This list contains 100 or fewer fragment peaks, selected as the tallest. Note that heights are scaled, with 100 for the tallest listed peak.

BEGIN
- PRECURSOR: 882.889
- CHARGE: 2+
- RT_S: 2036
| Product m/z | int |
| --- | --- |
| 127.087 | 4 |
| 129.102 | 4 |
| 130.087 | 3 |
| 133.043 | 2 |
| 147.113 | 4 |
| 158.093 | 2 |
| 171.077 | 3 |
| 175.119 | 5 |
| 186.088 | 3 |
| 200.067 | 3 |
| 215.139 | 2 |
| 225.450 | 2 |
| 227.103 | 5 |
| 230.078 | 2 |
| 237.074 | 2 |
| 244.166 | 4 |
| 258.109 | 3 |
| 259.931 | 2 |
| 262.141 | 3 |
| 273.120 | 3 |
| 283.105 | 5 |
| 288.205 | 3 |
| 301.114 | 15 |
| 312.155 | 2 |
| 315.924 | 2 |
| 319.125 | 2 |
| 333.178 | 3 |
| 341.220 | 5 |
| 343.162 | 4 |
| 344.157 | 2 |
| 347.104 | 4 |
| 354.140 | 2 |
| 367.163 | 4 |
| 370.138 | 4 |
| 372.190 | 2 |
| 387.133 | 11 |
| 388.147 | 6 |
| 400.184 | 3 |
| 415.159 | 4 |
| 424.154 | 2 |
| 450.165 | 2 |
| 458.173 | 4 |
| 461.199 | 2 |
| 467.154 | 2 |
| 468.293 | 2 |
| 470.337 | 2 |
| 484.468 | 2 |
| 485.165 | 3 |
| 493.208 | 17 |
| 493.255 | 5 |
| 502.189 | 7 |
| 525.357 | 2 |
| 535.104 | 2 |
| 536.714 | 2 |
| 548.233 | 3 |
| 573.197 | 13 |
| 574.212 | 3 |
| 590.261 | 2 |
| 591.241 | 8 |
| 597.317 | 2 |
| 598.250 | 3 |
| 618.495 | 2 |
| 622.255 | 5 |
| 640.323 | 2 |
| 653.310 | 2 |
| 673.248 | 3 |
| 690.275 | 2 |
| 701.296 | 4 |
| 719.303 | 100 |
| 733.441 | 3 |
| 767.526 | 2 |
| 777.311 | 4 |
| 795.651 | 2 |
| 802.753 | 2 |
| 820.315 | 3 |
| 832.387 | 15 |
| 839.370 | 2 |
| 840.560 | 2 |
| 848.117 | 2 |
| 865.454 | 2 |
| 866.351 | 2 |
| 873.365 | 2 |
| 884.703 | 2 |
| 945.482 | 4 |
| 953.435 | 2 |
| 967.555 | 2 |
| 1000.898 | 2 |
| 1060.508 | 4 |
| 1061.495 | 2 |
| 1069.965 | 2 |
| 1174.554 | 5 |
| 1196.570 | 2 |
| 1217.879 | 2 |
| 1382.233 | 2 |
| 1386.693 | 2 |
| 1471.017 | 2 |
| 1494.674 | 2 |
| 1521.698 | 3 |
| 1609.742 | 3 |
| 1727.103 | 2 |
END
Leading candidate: (+43.01)-SSTSNANDIIPEC(+57.02)ADK
Probability: 99%
Molecular formula: C69H113N21O31S; Share of listed intensity explained: 64%; Protein match: Ras GTPase-activating-like protein IQGAP2 (IQGAP2, Q13576); Protein positions: 563-578; Taxon: Homo sapiens; Observed mass: 1763.763 Da; Stretches of unproven order: S1-T3, S4-A6
Marked peaks: y1-18 129.102; y1-17 130.087; Imm-C(cam) 133.043; y1 147.113; internal NA-28 158.093; internal NA 186.088; b2-18 200.067; internal PE 227.103; internal ND 230.078; y2 262.141; internal SNA 273.120; b3-18 301.114; b3 319.125; y3 333.178; internal NDI 343.162; internal C(+57.02)AD 347.104; internal PEC(+57.02) 387.133; b4-18 388.147; internal NAND 415.159; internal PEC(+57.02)A 458.173; y4 493.208; b5-18 502.189; internal PEC(+57.02)AD 573.197; b6-17 574.212; b6 591.241; y5 622.255; y6-18 701.296; y6 719.303; b8 820.315; y7 832.387; y8 945.482; y9 1060.508; y10 1174.554

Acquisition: The sample was sourced from Homo sapiens. Sample details: clinical group: histologically normal; time: adult; material: monocytes; extract: basic reversed-phase peptide fractionation; method: basic reversed-phase fractionation, LTQ Orbitrap Elite; fraction: 11. Protein digestion was performed with trypsin. Ion dissociation was performed by HCD.